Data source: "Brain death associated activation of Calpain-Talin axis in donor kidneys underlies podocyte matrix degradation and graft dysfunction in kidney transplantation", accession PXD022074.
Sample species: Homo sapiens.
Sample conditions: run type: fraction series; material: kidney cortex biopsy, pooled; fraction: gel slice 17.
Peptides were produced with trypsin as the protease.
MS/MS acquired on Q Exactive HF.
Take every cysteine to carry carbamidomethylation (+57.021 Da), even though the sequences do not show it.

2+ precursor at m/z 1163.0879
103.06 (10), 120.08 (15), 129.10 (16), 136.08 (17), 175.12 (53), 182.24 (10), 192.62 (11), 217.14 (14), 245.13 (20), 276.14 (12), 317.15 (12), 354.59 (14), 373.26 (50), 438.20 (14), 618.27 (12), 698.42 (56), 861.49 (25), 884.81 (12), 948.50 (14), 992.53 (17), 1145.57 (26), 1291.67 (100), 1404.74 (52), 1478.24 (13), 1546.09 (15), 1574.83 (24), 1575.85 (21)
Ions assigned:
mz,ion
175.12,y1 +R
373.26,y3 +VV
698.42,y6 +PLD
861.49,y7 +Y
948.50,y8 +S
1291.67,y12
1404.74,y13 +I
1574.83,y15 +GL
245.13,b2 +MI
217.14,a2
276.14,FGA internal
120.08,immonium F
136.08,immonium Y
Shortlist:
* MIFGACAGLIGQSASYPLDVVR (confidence 90%)
Modifications: only the fixed ones; Theoretical neutral mass: 2324.1657 Da; Intensity explained: 69%; Protein match: Mitochondrial coenzyme A transporter SLC25A42 (SLC25A42, Q86VD7); Residues: 230-251; Measured neutral mass: 2324.161 Da; Order not fixed by the main ion series: M1-I2, F3-A7, G8-L9, G11-A14, P17-D19